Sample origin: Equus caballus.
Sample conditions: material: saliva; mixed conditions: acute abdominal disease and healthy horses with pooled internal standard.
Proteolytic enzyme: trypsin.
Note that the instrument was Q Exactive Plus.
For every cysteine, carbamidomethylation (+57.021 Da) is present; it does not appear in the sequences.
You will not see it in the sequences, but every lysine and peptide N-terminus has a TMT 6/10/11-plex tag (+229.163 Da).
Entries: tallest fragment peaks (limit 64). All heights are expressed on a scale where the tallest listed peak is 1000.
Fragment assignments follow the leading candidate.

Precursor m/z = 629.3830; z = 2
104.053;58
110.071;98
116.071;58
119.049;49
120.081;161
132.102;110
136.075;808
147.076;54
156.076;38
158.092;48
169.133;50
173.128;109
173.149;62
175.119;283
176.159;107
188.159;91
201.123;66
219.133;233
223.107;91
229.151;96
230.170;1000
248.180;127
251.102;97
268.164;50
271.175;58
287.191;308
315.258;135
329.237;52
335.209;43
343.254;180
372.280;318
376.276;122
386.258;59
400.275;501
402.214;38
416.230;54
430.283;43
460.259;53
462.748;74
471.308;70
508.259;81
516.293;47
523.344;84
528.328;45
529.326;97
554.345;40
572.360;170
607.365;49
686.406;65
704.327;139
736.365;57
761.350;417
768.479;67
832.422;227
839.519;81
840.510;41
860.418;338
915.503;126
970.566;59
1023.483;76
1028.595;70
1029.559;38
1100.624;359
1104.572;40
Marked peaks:
230.170: tag ion
400.275: b2+
372.280: a2+
175.119: y1+
343.254: b1+
572.360: b4+
315.258: a1+
915.503: y9+
839.519: b7+
471.308: b3+
768.479: b6+
686.406: y6+
970.566: b8+
104.053: M immonium
271.175: y2-NH3+
268.164: internal PVA
158.092: y1-NH3+
554.345: b4-H2O+
402.214: y3-NH3+
Best candidate: LGATPVAMLR, near certain, 99%
Modified residues: only the fixed ones; Formula: C53[13C]4H101N14[15N]O14S; Calculated monoisotopic mass: 1256.7478 Da; Precursor error: +2.9 ppm; Share of listed intensity explained: 38%; Backbone bonds with an ion: 8 of 9; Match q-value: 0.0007; Protein: BPI fold containing family B member 2 (BPIFB2, F6UW76); Location: 320-329; Observed mass: 1256.751 Da